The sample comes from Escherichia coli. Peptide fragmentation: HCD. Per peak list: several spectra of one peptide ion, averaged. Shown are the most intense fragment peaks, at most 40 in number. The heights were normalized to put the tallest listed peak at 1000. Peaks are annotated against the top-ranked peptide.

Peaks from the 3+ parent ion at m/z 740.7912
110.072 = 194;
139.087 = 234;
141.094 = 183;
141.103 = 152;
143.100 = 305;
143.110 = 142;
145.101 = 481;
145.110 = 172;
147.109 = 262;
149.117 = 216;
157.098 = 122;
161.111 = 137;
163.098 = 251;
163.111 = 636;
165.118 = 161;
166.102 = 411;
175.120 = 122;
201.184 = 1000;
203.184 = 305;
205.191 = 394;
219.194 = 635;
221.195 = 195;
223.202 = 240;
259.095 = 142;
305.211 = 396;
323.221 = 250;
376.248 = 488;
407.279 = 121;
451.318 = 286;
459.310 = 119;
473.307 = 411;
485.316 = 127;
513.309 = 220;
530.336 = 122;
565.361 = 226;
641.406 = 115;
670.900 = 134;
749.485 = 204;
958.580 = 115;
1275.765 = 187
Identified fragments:
* 451.32 = y1
* 565.36 = y2
* 749.49 = y4
* 1275.77 = y10
* 376.25 = b1
* 513.31 = b2
* 473.31 = b3^2
* 670.90 = b8-18^2
* 485.32 = a2
* 110.07 = imm H
* 305.21 = whole tag
Sequence: (itraq8)-AHK(itraq8)PGSATIALNK(itraq8) [almost certain]
Mods: an iTRAQ 8-plex tag on the N-terminus, an iTRAQ 8-plex tag on K3 and an iTRAQ 8-plex tag on K13
Monoisotopic mass: 2219.3518 Da
Intensity explained: 27%
Bonds covered: 6 of 12
Taxon: Escherichia coli